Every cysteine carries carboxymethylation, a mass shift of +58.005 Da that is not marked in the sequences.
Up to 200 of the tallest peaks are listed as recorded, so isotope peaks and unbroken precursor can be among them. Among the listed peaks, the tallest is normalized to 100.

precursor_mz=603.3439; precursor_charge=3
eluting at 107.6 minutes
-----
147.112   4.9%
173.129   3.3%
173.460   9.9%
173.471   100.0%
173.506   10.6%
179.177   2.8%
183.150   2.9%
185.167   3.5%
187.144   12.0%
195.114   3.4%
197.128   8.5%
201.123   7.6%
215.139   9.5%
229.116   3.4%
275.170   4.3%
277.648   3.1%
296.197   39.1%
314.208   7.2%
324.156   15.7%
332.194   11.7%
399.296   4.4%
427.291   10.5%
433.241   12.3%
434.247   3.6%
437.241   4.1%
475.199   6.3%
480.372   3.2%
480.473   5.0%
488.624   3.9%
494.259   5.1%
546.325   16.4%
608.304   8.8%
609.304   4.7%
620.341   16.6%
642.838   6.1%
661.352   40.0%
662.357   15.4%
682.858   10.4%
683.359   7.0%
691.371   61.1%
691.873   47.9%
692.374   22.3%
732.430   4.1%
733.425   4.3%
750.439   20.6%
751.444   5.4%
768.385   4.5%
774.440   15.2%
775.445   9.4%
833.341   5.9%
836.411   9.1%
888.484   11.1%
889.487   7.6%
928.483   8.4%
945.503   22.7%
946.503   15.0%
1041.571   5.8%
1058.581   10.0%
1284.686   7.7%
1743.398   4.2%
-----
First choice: LTVLPPELGNLDLTGQK
Estimated probability: 99%
Modified residues: none; Chemical formula: C81H138N20O26; Matched intensity: 73%; Cleavages seen: 14 of 16; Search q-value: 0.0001; Precursor neutral mass: 1807.010 Da
Fragment ions: y1 = 147.112; int(TV-28) = 173.129; a2 = 187.144; int(PP) = 195.114; b2-18 = 197.128; int(TV) = 201.123; b2 = 215.139; y2 = 275.170; b3-18 = 296.197; b3 = 314.208; int(PPE) = 324.156; y3 = 332.194; a4 = 399.296; b4 = 427.291; y4 = 433.241; y4 iso1 = 434.247; int(LPPE) = 437.241; int(PPELG) = 494.259; y5 = 546.325; int(PPELGN) = 608.304; int(PPELGN) iso1 = 609.304; y12(2+) = 642.838; y6 = 661.352; y6 iso1 = 662.357; y13-17(2+) = 682.858; y13-17(2+) iso1 = 683.359; y13(2+) = 691.371; y13(2+) iso1 = 691.873; y13(2+) iso2 = 692.374; b7-18 = 732.430; b7 = 750.439; b7 iso1 = 751.444; y7 = 774.440; y7 iso1 = 775.445; y8 = 888.484; y8 iso1 = 889.487; y9-17 = 928.483; y9 = 945.503; y9 iso1 = 946.503; y10-17 = 1041.571; y10 = 1058.581; y12 = 1284.686

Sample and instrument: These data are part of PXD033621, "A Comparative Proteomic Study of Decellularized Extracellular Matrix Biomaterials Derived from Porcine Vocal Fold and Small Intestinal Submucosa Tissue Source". The sample material stems from Sus scrofa. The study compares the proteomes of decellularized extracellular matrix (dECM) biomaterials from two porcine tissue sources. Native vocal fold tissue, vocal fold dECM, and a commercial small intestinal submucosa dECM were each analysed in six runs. Recorded for this sample: material: small intestinal submucosa; treatment: decellularized (commercial). Proteins were proteolysed with trypsin. Which instrument? Orbitrap Fusion.